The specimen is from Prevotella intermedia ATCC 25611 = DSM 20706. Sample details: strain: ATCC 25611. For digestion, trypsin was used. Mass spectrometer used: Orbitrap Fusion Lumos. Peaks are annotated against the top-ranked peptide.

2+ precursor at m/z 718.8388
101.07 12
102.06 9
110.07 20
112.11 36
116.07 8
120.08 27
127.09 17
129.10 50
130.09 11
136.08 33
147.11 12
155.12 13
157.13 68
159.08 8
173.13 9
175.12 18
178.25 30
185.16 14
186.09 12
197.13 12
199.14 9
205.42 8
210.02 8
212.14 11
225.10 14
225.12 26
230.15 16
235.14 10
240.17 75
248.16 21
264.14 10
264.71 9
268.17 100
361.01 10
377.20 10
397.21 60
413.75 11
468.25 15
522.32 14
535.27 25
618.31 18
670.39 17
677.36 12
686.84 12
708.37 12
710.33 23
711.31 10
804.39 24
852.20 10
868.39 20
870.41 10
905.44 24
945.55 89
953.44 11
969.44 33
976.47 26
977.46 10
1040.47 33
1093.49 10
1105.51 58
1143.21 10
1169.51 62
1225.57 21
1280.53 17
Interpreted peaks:
147.11  y1 +K
248.16  y2 +T
377.20  y3 +E
535.27  y5 +SA
868.39  y7 +WM(ox)
969.44  y8 +T
1040.47  y9 +A
1169.51  y10 +E
268.17  b2 +(+26)-IQ
397.21  b3 +E
468.25  b4 +A
129.10  y1-H2O
130.09  y1-NH3
230.15  y2-H2O
618.31  y6-CH4SO
804.39  y7-CH4SO
905.44  y8-CH4SO
976.47  y9-CH4SO
1105.51  y10-CH4SO
112.11  a1
240.17  a2
686.84  precursor-CH4SO++
710.33  precursor-NH3++
101.07  immonium Q
102.06  immonium E
Suggested sequence: (+26)-IQEATWM(ox)SAETK
Confidence in the match: favoured
Also possible: (+26)-IQEATW(ox)MSAETK (outside chance)
Neutral mass: 1435.663 Da